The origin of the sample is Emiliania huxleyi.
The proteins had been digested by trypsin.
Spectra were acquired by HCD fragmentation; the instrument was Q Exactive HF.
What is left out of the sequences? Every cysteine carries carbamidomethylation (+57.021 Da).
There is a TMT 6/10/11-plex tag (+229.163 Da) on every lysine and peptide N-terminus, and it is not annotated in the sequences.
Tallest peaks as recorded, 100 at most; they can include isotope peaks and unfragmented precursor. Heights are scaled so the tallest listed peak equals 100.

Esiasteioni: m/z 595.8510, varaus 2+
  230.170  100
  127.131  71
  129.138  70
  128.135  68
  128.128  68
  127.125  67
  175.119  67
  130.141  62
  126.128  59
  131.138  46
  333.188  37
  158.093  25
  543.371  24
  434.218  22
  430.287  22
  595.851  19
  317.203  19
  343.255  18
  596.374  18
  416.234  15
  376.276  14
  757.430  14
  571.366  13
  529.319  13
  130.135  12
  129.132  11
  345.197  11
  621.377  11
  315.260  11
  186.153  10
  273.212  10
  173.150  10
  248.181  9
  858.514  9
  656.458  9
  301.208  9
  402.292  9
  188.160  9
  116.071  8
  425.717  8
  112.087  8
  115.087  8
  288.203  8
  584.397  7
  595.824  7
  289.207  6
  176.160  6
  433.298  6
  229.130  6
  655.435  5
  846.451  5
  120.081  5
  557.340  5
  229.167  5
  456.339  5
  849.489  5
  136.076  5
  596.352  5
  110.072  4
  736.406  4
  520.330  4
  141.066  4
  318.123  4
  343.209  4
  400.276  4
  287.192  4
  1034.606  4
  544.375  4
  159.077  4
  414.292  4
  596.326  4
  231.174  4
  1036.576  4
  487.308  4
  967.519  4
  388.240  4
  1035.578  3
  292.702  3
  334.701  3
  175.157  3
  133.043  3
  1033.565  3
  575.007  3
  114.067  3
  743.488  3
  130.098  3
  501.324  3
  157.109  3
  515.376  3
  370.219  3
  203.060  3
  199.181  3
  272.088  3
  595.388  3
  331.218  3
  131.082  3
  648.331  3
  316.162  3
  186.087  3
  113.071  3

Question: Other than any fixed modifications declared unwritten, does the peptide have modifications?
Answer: Modifications to report: none.

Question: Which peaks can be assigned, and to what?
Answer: 175.119 y1+ +R, 333.188 y3+ +SA, 648.331 y6+ +LSD, 317.203 b1+ +S, 430.287 b2+ +L, 543.371 b3+ +L, 656.458 b4+ +L, 743.488 b5+ +S, 858.514 b6+ +D, 157.109 y1-H2O+, 158.093 y1-NH3+, 229.130 y2-NH3+, 316.162 y3-NH3+, 402.292 a2+, 515.376 a3+, 595.851 precursor++, 112.087 immonium R-NH3, 230.170 cleaved tag, 126.128 reporter ion, 127.125 reporter ion, 127.131 reporter ion, 128.128 reporter ion, 128.135 reporter ion, 129.132 reporter ion, 129.138 reporter ion, 130.135 reporter ion, 130.141 reporter ion, 131.138 reporter ion, 231.174 cleaved tag isotope, 544.375 b3+ isotope, 596.352 precursor++ isotope

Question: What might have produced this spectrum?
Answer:
- SLLLSDSAR | firm, 99%
Probably mixed in: LLDTSGK, charge 2, m/z 596.37; its peaks: 376.276 y1+, 433.298 y2+, 456.339 b2+, 520.330 y3+, 571.366 b3+, 621.377 y4+, 736.406 y5+, 849.489 y6+